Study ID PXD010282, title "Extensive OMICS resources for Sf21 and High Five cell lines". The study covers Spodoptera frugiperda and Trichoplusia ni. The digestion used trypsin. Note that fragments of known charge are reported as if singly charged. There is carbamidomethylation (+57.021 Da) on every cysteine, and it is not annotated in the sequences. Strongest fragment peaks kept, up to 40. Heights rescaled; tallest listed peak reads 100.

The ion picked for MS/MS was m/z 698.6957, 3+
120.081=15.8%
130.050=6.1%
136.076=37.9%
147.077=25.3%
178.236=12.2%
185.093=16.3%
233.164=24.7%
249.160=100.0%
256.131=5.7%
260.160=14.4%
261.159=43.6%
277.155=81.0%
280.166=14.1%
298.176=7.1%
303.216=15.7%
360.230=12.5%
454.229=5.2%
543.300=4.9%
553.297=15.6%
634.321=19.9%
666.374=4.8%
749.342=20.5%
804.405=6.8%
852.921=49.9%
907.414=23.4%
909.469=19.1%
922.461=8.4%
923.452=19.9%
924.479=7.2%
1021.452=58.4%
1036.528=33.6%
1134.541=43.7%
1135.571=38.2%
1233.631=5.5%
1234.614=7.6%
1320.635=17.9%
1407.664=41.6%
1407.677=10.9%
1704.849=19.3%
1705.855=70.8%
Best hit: YLLPSISSVINSADSEDRK [very strong]
PTMs: none; Precursor error: +0.6 ppm; Bond coverage: 12 of 18; From protein: Transcription-associated protein 1 isoform X1 (LOC113501572, A0A7E5WD32); Residues: 2510-2528; Species: Trichoplusia ni; Precursor neutral mass: 2093.065 Da
Peaks accounted for: a2 = 249.160; b2 = 277.155; y9 = 1021.452; y16++ = 852.921; y10 = 1134.541; immonium Y = 136.076; y8 = 907.414; y6 = 749.342; y5 = 634.321; y16 = 1704.849; y17++ = 909.469; y12 = 1320.635; internal-PS = 185.093; y2 = 303.216; internal-LPS-H2O = 280.166; y13 = 1407.677; internal-LPS = 298.176; y15++ = 804.405; y11 = 1233.631